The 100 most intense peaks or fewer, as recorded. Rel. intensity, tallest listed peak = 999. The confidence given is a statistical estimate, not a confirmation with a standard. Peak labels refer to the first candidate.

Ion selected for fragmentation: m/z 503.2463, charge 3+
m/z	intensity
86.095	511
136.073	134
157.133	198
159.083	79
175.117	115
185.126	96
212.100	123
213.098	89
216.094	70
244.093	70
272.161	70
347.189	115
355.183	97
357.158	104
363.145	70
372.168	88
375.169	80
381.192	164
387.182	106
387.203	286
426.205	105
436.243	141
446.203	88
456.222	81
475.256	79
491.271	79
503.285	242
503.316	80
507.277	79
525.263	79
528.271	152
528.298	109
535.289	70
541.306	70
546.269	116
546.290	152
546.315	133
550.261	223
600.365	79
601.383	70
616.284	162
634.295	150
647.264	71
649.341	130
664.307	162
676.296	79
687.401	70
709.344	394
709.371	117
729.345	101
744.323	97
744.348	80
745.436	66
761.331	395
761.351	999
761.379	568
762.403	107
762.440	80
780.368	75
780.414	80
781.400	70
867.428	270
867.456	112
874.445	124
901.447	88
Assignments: Imm-L/I (86.095), Imm-Y (136.073), a2 (157.133), y1 (175.117), b2 (185.126), b3 (272.161), internal TC[Carbamidomethyl]I-18 (357.158), internal TC[Carbamidomethyl]I (375.169), y3 (387.203), y4 (550.261), b6-18 (616.284), b6 (634.295), y5 (664.307), y6-17 (744.323), y6 (761.351), y7 (874.445)
Proposed peptide: AISTTC[Carbamidomethyl]IPNYPDR, 99%
PTMs: carbamidomethylation on C6; Source protein: Phosducin-like protein 3 (PDCL3, Q9H2J4); Protein positions: 149-161; Organism: Homo sapiens; Measured neutral mass: 1506.717 Da; Residues whose order the peaks leave open: A1-I2, T4-C6, P11-D12

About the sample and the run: Sampled organism(s): Homo sapiens. Conditions of this sample: material: induced pluripotent stem cells; strain: 32R1-P32. The digest was prepared with trypsin. MS used: TripleTOF 5600.